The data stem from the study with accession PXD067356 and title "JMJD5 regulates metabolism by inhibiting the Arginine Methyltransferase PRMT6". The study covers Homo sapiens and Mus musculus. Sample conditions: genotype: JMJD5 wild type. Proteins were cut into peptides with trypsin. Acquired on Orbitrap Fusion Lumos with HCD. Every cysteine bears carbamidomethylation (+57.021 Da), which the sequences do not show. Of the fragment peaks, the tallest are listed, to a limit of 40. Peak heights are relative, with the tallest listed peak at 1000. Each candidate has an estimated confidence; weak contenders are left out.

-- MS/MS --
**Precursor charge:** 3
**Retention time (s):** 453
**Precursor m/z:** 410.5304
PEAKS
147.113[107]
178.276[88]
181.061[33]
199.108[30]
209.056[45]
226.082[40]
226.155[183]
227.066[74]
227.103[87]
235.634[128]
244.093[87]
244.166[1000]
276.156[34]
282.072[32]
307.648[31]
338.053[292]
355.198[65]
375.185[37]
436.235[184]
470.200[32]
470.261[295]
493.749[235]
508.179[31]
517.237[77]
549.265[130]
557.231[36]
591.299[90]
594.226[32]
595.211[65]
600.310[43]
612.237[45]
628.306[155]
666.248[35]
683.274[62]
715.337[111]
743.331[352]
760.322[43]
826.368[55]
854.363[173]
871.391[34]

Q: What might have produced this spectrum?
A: DQDSRSAPEPK - 99%

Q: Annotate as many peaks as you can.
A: y2 at 244.17, y4 at 470.26, y9²⁺ at 493.75, y8²⁺ at 436.24, y2-H2O at 226.16, y10-NH3²⁺ at 549.27, y4²⁺ at 235.63, y1 at 147.11, internal PE at 227.10, b2 at 244.09, b2-NH3 at 227.07, y3-H2O at 355.20, b7 at 760.32, b2-H2O at 226.08, internal PE-CO at 199.11

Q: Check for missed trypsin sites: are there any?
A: Cleavage was missed after R5, for a total of 1.